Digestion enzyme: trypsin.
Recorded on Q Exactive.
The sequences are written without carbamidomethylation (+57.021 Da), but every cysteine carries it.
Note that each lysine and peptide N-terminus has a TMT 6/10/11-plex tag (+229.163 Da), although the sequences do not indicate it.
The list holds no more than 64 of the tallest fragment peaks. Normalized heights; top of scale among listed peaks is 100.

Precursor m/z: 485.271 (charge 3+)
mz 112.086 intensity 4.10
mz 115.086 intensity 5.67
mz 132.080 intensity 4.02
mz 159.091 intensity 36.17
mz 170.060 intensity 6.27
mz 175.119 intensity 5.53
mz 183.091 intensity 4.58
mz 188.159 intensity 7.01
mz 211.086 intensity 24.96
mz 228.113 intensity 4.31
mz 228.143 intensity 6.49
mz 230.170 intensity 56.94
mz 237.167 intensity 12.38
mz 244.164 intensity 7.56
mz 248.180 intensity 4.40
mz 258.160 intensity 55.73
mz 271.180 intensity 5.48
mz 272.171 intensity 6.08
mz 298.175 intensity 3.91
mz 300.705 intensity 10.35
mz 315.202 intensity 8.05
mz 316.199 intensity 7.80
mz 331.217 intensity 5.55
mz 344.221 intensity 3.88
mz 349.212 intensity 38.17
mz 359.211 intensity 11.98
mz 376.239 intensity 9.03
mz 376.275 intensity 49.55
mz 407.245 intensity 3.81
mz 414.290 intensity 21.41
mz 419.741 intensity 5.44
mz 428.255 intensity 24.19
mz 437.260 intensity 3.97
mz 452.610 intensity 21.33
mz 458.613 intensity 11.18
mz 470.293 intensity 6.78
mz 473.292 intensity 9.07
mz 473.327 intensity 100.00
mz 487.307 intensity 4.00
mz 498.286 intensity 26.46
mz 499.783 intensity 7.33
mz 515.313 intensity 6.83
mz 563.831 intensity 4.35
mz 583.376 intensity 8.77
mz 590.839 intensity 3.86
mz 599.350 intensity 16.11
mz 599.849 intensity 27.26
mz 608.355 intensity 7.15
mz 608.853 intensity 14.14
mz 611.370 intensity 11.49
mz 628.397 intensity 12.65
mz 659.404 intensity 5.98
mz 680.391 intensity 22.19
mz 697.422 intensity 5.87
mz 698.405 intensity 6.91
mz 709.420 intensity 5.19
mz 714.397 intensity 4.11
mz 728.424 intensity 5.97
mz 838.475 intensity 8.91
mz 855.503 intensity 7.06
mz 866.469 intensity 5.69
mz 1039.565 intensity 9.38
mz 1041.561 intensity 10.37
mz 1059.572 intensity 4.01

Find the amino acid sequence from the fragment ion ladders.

Precursor at m/z 485.271 and 3+, hence neutral mass 1452.791 Da.

From the C-terminus, the y series, with water plus one proton (19.018) as its origin:
y1 376.275: +357.257 = K(+229.16)
y2 473.327: +97.052 = P
y3 659.404: +186.077 = W
MH+ - last y ion: 794.39 = a stretch that the mass alone does not identify

b fragments, read from the N-terminus, starting with one proton (1.007):
b1 359.211: +358.204 = E with the terminal +229.16
b2 515.313: +156.102 = R
b3 628.397: +113.084 = L/I

Joining the ladders at b 628.397 and y 659.404: 167.00 = S(+79.97)

The spectrum matches ERLS(ph)WPK, whose calculated mass is 1452.790 Da. These steps cannot tell L from I.

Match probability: 99%
Peaks accounted for: y2 473.327, whole tag 230.170, b2(2+) 258.160, y1 376.275, b4-H3PO4(2+) 349.212, immonium W 159.091, b2-NH3 498.286, precursor-H3PO4(3+) 452.610, b3 628.397, y2(2+) 237.167, b1 359.211, b3-NH3 611.370, b2 515.313, y3 659.404, y4-H3PO4 728.424, b4-H3PO4 697.422, a1 331.217, immonium R-NH3 112.086